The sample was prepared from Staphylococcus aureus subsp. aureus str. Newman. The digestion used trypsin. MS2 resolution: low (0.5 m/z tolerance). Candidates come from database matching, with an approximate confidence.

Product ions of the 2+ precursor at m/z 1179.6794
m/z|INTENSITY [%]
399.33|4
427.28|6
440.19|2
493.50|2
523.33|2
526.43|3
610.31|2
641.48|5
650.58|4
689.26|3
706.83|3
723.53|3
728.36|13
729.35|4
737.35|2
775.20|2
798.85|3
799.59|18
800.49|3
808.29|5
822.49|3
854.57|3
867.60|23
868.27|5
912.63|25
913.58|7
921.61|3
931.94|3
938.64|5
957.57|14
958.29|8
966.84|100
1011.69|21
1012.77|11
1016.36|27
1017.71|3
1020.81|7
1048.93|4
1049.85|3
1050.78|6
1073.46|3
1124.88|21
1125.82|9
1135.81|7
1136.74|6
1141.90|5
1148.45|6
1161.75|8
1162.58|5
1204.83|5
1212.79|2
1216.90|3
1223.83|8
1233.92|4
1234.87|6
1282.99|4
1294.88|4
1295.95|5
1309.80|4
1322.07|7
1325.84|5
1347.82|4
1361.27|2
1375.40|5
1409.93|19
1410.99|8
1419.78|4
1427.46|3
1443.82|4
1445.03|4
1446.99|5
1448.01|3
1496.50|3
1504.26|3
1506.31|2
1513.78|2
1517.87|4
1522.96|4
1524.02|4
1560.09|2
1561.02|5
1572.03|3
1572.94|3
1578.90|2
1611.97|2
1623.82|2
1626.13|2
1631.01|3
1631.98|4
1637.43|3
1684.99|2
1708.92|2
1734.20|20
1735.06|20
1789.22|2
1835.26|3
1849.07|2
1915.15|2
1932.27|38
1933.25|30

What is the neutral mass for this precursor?
M = (m/z − 1.00728) × 2 = 2357.344 Da.

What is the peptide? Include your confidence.
VIDVPTPNIDAVIVIASTILER(+10) (secure, 99%)

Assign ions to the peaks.
399.33 a4 | 641.48 y5 | 728.36 y6 | 729.35 y6+i | 799.59 y7 | 800.49 y7+i | 867.60 y16^2 | 912.63 y8 | 913.58 y8+i | 921.61 a9 | 966.84 y18^2 | 1011.69 y9 | 1012.77 y9+i | 1016.36 y19^2 | 1124.88 y10 | 1125.82 y10+i | 1135.81 b11 | 1136.74 b11+i | 1223.83 y11 | 1234.87 b12 | 1294.88 y12 | 1347.82 b13 | 1409.93 y13 | 1410.99 y13+i | 1446.99 b14 | 1448.01 b14+i | 1522.96 y14 | 1524.02 y14+i | 1560.09 b15 | 1631.01 b16 | 1734.20 y16 | 1735.06 y16+i | 1835.26 y17 | 1932.27 y18 | 1933.25 y18+i

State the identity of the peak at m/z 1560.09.
You are looking at b15 at m/z 1560.09, which corresponds to the first 15 residues (VIDVPTPNIDAVIVI), charge 1+.